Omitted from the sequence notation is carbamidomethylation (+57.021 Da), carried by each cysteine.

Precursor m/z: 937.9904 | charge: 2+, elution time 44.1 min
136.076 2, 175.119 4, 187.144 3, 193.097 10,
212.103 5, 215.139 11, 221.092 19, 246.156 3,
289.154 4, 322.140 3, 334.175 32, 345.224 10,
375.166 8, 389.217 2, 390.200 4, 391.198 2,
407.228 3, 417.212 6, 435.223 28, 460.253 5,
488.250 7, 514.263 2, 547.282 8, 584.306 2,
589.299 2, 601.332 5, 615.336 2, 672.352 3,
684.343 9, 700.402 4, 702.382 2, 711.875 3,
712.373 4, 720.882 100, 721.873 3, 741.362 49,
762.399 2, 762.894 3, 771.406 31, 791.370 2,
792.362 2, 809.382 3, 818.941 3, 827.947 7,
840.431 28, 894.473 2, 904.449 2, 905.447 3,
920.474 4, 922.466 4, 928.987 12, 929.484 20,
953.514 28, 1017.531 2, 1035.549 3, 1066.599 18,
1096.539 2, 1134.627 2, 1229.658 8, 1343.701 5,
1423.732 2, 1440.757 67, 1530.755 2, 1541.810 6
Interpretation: GYLTPNYLLVGHSDVAR, probability 99%
Theoretical neutral mass: 1873.9686 Da; Mass error: -1.3 ppm; Measured neutral mass: 1873.966 Da
Ions assigned: 720.882 y(13)²⁺; 1440.757 y(13); 741.362 y(7); 334.175 b(3); 771.406 y(14)²⁺; 953.514 y(9); 435.223 b(4); 840.431 y(8); 929.484 precursor-NH3²⁺; 221.092 b(2); 1066.599 y(10); 928.987 precursor-H2O²⁺; 215.139 int(LT); 345.224 y(3); 193.097 a(2); 684.343 y(6); 375.166 int(PNY); 547.282 y(5); 1229.658 y(11); 827.947 y(15)²⁺; 488.250 int(PNYL); 1541.810 y(14); 417.212 b(4)-H2O; 601.332 int(PNYLL); 212.103 int(PN); 1343.701 y(12); 460.253 y(4); 175.119 y(1); 700.402 int(PNYLLV); 712.373 y(13)-NH3²⁺; 922.466 b(8); 187.144 int(LT-CO); 809.382 b(7); 818.941 y(15)-H2O²⁺; 407.228 a(4); 711.875 y(13)-H2O²⁺; 1035.549 b(9); 672.352 y(12)²⁺; 905.447 b(8)-NH3; 762.894 y(14)-NH3²⁺; 246.156 y(2); 762.399 y(14)-H2O²⁺; 792.362 b(7)-NH3; 1134.627 b(10); 904.449 b(8)-H2O; 391.198 int(NYL); 1423.732 y(13)-NH3; 615.336 y(11)²⁺; 791.370 b(7)-H2O; 514.263 b(5)-H2O; 1017.531 b(9)-H2O; 136.076 Imm-Y; 894.473 a(8); 1530.755 b(14)

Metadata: Experimental condition: run type: standard. Note that fragmentation was by HCD. Material: synthetic peptides.